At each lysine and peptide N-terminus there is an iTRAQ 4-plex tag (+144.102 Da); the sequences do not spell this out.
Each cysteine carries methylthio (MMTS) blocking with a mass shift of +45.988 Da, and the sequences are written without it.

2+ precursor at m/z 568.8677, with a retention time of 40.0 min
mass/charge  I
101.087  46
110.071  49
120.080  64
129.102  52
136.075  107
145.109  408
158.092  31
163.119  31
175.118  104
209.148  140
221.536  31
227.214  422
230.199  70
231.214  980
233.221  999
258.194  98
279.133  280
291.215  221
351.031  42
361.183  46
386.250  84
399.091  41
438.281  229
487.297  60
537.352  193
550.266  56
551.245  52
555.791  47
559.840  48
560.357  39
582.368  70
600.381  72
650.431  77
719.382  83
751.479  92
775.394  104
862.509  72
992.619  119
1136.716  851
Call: LQTLVFK (likely, 65%); else LQTIVFK (long shot, 30%)
Annotation for the first candidate: prec (1136.716), intact tag (145.109), y2 (438.281), y1 (291.215), y3 (537.352), b1 (258.194), y5 (751.479), b2 (386.250), y4 (650.431), y6-NH3 (862.509), b4 (600.381), a1 (230.199), b4-H2O (582.368), immonium F (120.080), b3 (487.297), prec-NH3^2 (560.357)

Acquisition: The study covers Triticum aestivum and Triticum turgidum subsp. durum. Amylase/trypsin inhibitors (ATIs) were silenced in common wheat (Bobwhite, by RNAi) and durum wheat (Svevo, by CRISPR-Cas9 editing), and controls and silenced lines were compared by several LC-MS/MS quantitation approaches. In this iTRAQ dataset each durum or common wheat repetition combined the control cultivar (two channels) and one silenced line (two channels) in a 4-plex, fractionated into 12 high-pH fractions. Flour extracted with 50% 1-propanol/Tris/DTT (total extractable protein), acetone precipitation, trypsin digestion, iTRAQ 4-plex labelling, high-pH RP fractionation into 12 fractions, nanoLC on PepMap C18 with Q Exactive HF DDA. enzyme=trypsin. MS used: Q Exactive HF.